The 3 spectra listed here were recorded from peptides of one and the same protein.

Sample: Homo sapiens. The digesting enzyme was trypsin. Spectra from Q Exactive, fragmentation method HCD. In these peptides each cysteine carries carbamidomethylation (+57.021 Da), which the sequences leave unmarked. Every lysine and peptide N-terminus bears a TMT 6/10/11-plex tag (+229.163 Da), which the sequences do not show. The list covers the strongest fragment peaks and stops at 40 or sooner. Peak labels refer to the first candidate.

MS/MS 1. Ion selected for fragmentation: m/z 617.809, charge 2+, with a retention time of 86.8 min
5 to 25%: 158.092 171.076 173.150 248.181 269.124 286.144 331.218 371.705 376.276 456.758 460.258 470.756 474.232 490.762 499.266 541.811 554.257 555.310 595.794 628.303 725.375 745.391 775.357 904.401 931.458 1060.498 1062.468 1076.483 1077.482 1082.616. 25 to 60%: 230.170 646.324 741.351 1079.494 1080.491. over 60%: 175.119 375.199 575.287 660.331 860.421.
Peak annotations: 175.119 y1; 375.199 y3; 660.331 y6; 775.357 y7; 904.401 y8; 331.218 b1; 460.258 b2; 575.287 b3; 646.324 b4; 745.391 b5; 860.421 b6; 931.458 b7; 1060.498 b8; 158.092 y1-NH3; 286.144 y5-H2O 2+; 230.170 cleaved tag
Assignment: TEDAVDAER
Confidence: 99%
Close rivals: none in contention

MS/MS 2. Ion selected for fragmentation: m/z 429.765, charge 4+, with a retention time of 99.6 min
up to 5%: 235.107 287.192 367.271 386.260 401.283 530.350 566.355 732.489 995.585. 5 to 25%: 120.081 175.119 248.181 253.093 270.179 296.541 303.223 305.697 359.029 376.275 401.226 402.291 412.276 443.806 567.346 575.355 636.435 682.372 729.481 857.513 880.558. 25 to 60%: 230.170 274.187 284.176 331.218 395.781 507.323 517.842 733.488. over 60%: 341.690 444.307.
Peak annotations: 376.275 y1; 367.271 y2 2+; 395.781 y3 2+; 444.307 y4 2+; 296.541 y4 3+; 517.842 y5 2+; 575.355 y6 2+; 331.218 b1; 567.346 b3; 284.176 b3 2+; 682.372 b4; 341.690 b4 2+; 566.355 y6-H2O 2+; 412.276 b2-H2O; 303.223 a1; 402.291 a2; 253.093 int HD; 120.081 imm F; 230.170 cleaved tag
Assignment: TVHDFPGKK
Confidence: 99%
Close rivals: none in contention

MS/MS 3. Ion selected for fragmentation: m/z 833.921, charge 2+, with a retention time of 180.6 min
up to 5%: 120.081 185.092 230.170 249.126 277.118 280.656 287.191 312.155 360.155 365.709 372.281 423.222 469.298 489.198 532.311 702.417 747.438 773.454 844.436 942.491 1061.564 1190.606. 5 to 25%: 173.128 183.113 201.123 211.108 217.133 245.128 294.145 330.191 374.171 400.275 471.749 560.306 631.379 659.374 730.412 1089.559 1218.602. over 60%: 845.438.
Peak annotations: 249.126 y2; 287.191 b1; 400.275 b2; 560.306 b3; 659.374 b4; 730.412 b5; 845.438 b6; 942.491 b7; 1089.559 b8; 1218.602 b9; 372.281 a2; 532.311 a3; 631.379 a4; 702.417 a5; 1061.564 a8; 1190.606 a9; 173.128 int VT-CO; 183.113 int VT-H2O; 201.123 int VT; 217.133 int PF-CO; 245.128 int PF; 277.118 int FE; 360.155 int DPF; 374.171 int PFE; 489.198 int DPFE; 120.081 imm F; 230.170 cleaved tag
Assignment: GICVADPFEVTVM
Confidence: 99%
Close rivals: none in contention

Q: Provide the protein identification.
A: Complement C3 (C3, P01024).